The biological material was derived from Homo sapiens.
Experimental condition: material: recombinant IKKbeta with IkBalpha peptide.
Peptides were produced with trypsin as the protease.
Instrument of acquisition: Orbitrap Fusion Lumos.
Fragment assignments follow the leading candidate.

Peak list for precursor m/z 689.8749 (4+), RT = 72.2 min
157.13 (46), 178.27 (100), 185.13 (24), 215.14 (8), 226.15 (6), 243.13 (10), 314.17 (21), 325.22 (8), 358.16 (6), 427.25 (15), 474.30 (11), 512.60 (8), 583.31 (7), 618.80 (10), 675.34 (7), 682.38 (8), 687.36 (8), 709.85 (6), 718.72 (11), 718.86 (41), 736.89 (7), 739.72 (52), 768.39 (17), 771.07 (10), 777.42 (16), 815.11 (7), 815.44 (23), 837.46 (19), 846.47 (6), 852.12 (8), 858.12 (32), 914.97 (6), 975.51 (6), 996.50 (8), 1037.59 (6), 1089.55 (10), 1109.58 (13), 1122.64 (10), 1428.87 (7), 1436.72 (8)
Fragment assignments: 474.30: y4 | 846.47: y7 +DEK | 975.51: y8 +E | 1089.55: y9 +N | 618.80: y10²⁺ +M(ox) | 675.34: y11²⁺ +L | 718.86: y12²⁺ +S | 768.39: y13²⁺ +V | 512.60: y13³⁺ | 996.50: y17²⁺ | 739.72: y19³⁺ +PK | 777.42: y20³⁺ +L | 815.11: y21³⁺ +L | 858.12: y22³⁺ +E | 185.13: b2 +AL | 314.17: b3 +E | 427.25: b4 +L | 1122.64: b10 | 709.85: y12-H2O²⁺ | 157.13: a2 | 215.14: int. LE-CO | 226.15: int. PK | 243.13: int. LE | 325.22: int. PKV | 358.16: int. VEE | 583.31: int. PKVEE | 682.38: int. PKVEEV
Ranked matches:
1. ALELLPKVEEVVSLM(ox)NEDEKTVVR (99%)
PTMs: oxidation on M15; Molecular formula: C120H206N30O41S; Matched intensity: 64%; Bond coverage: 14 of 23; Observed mass: 2755.470 Da; Residues the ladder does not order: A1-L2, P6-K7, V8-E10, D18-K20, T21-R24